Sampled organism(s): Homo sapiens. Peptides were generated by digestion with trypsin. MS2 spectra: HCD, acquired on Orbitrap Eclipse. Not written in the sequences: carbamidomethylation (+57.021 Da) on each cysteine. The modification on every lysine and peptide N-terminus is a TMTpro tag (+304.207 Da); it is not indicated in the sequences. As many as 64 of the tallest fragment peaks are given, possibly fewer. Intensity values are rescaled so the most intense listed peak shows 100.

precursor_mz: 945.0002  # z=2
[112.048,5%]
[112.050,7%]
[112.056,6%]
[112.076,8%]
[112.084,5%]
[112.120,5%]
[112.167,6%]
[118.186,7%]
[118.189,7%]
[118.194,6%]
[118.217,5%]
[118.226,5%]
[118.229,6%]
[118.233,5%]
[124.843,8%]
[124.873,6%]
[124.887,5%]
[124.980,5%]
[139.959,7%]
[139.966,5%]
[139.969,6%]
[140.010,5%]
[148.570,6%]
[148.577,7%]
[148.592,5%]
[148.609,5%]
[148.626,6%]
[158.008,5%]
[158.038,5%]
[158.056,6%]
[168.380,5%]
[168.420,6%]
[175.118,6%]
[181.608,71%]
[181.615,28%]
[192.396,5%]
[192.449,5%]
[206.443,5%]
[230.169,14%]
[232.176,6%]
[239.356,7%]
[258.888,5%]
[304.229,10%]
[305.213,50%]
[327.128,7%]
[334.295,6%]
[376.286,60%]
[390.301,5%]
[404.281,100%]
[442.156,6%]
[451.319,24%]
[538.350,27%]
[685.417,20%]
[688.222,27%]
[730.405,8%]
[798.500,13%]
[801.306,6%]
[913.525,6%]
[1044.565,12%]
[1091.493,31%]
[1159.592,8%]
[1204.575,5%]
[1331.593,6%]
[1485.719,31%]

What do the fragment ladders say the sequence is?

Since the precursor at m/z 945.0002 has charge 2+, its neutral mass is 1887.986 Da.

y series from the C-terminal end, starting value H2O + H+ (19.018):
y1 451.319: +432.301 = K(+304.21)
y2 538.350: +87.031 = S
y3 685.417: +147.067 = F
y4 798.500: +113.083 = L/I
y5 913.525: +115.025 = D
y6 1044.565: +131.040 = M
y7 1159.592: +115.027 = D
y(n) 1485.719: +326.127 = perhaps Y + Y
What remains between the final y ion and the whole peptide (MH+)? 403.27 = V with the terminal +304.21

b series, N-terminal residue first, counted from a proton (1.007):
b1 404.281: +403.274 = V with the terminal +304.21
b(n) 730.405: +326.124 = perhaps Y + Y
b(n) 1091.493: +361.088 = a gap, not read here
b(n) 1204.575: +113.082 = L/I
From the last b ion to the whole peptide (MH+ - H2O): 666.41 = a gap, not read here

These steps get as far as V(326.124 Da)DMDLFSK, leaving the gaps open. L stands for leucine or isoleucine, which have the same mass.

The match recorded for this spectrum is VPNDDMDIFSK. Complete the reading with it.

The gap of 326.124 is PND, calculated 326.123.
Its calculated mass is 1887.990 Da, and the precursor gives 1887.986.

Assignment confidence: almost certain, 99%
Labelled peaks:
- y1, 451.319
- y2, 538.350
- y3, 685.417
- y4, 798.500
- y5, 913.525
- y6, 1044.565
- y7, 1159.592
- y10, 1485.719
- b1, 404.281
- b4, 730.405
- b7, 1091.493
- b8, 1204.575
- a1, 376.286
- internal-PND, 327.128
- internal-PNDD, 442.156
- internal-PNDDMD, 688.222
- cleaved tag, 305.213